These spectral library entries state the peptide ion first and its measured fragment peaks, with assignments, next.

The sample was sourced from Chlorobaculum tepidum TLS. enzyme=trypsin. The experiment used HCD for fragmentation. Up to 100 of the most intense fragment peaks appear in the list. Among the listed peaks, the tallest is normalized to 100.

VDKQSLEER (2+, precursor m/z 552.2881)
187.1075 9 a2
204.1340 6
209.0919 8
210.2256 5
213.1219 5
226.1183 21
241.3103 5
244.1289 22 int DK
287.0986 7
304.1617 29 y2
402.2107 7
433.2046 13 y3
436.7281 6 y7-NH3++
437.2224 6
445.2404 30 y7++
450.2326 6
450.7298 12
480.1551 6
493.7479 12 y8-H2O++
494.2428 6 y8-NH3++
502.7539 25 y8++
519.2903 6
519.7892 11
520.2861 20
543.2848 11 prec-H2O++
543.7758 10 prec-NH3++
546.2894 16 y4
571.3217 14
572.3251 15
573.3527 6
574.3593 6
586.3193 6
616.2941 6 y5-NH3
633.3205 100 y5
666.3571 12
743.3682 14 y6-H2O
744.3540 21 y6-NH3
761.3780 88 y6
803.4148 9
889.4716 26 y7
1001.8986 7
1002.0127 8
1004.4997 15 y8
Conf.: secure

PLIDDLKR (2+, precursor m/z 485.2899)
183.1119 2
183.1488 78 a2
185.1646 4
197.1282 6
199.1074 3
199.1800 9
200.1390 8
204.3441 3
211.1438 45 b2
214.1184 5
215.1387 8
225.1232 3
227.1387 16
228.1343 5
229.1180 5 int ID
240.1348 4
243.1331 6
252.1082 3
255.1335 22
274.1864 4
281.1249 3
282.1807 3
303.2135 3 y2
324.2268 3 b3
339.2039 3
344.1440 5 int IDD
354.2021 4
380.2216 3 y6++
394.1197 3
416.2981 19 y3
531.3248 20 y4
553.3824 4
613.3793 4
629.3271 3 y5-NH3
646.3522 46 y5
654.4333 4
759.4358 100 y6
872.5197 49 y7
Conf.: secure